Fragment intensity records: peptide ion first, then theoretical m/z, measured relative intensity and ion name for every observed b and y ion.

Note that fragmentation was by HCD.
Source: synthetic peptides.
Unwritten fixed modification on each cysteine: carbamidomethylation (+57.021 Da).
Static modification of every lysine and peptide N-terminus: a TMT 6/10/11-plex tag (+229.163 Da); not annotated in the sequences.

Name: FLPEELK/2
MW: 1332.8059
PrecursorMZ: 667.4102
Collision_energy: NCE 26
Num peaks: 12
376.276 16 y1
377.239 51 b1
422.753 4 y5(2+)
479.295 6 y6(2+)
489.360 12 y2
490.323 100 b2
618.402 9 y3
716.418 7 b4
747.445 3 y4
844.498 89 y5
957.582 19 y6
958.545 10 b6

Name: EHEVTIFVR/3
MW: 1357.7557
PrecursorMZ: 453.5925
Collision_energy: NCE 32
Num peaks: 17
175.119 25 y1
248.639 48 b2(2+)
274.187 6 y2
313.161 100 b3(2+)
359.213 32 b1
362.695 12 b4(2+)
413.219 7 b5(2+)
421.256 51 y3
469.761 2 b6(2+)
496.272 90 b2
534.340 41 y4
625.314 48 b3
635.388 93 y5
724.383 4 b4
734.456 27 y6
825.430 3 b5
863.499 5 y7

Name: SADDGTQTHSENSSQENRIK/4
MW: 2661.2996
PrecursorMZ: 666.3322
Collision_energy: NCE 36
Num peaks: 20
376.276 13 y1
380.256 22 y4(2+)
489.360 9 y2
503.266 13 b3
553.287 23 y12(3+)
571.767 10 b9(2+)
586.969 7 y13(3+)
595.838 6 y8(2+)
615.283 6 b10(2+)
618.293 25 b4
652.860 17 y9(2+)
675.315 14 b5
682.345 13 y16(3+)
717.381 19 y10(2+)
760.897 100 y11(2+)
776.362 18 b6
829.426 32 y12(2+)
879.950 21 y13(2+)
904.421 18 b7
1005.469 17 b8

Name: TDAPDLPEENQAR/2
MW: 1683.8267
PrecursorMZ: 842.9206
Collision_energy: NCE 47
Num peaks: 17
175.119 46 y1
246.156 8 y2
331.218 19 b1
374.215 5 y3
446.245 100 b2
488.258 14 y4
517.282 26 b3
614.335 3 b4
617.300 11 y5
729.362 71 b5
746.343 2 y6
842.446 11 b6
843.396 11 y7
956.480 22 y8
1071.506 2 y9
1168.559 2 y10
1239.596 4 y11

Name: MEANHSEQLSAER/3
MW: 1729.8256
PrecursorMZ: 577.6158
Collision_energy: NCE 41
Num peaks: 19
175.119 36 y1
304.162 4 y2
361.211 13 b1
375.199 7 y3
406.700 15 b5(2+)
450.216 9 b6(2+)
462.231 23 y4
490.253 36 b2
514.737 9 b7(2+)
528.757 2 y9(2+)
561.290 37 b3
575.315 22 y5
578.766 6 b8(2+)
675.333 100 b4
703.373 23 y6
812.392 3 b5
832.416 24 y7
919.448 34 y8
1056.507 3 y9

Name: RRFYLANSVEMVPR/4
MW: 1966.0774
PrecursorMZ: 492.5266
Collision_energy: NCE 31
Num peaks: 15
175.119 23 y1
272.172 36 y2
371.240 17 y3
384.228 14 b7(3+)
413.238 31 b8(3+)
446.261 4 b9(3+)
489.275 8 b10(3+)
502.281 56 y4
518.816 9 b6(2+)
575.838 47 b7(2+)
619.354 72 b8(2+)
631.323 100 y5
668.888 18 b9(2+)
733.409 21 b10(2+)
798.930 6 b11(2+)

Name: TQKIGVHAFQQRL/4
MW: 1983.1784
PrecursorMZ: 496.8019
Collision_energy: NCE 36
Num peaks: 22
132.102 1 y1
288.203 1 y2
331.218 1 b1
408.261 22 b7(3+)
408.771 15 b3(2+)
416.262 7 y3
431.940 8 b8(3+)
450.246 10 y7(2+)
459.276 2 b2
465.313 6 b4(2+)
480.962 2 b9(3+)
493.824 72 b5(2+)
523.649 2 b10(3+)
528.291 1 y9(2+)
543.358 100 b6(2+)
544.320 15 y4
566.335 2 b11(3+)
611.887 8 b7(2+)
647.406 3 b8(2+)
691.389 28 y5
762.426 26 y6
899.485 4 y7

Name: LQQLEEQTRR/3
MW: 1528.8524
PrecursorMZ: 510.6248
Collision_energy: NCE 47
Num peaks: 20
166.114 3 y2(2+)
175.119 90 y1
216.638 2 y3(2+)
280.667 10 y4(2+)
331.220 3 y2
343.254 93 b1
345.188 11 y5(2+)
409.709 1 y6(2+)
432.268 3 y3
466.251 4 y7(2+)
471.313 100 b2
530.281 2 y8(2+)
560.326 2 y4
594.310 5 y9(2+)
599.371 52 b3
689.369 2 y5
712.456 8 b4
818.411 2 y6
841.498 4 b5
970.541 2 b6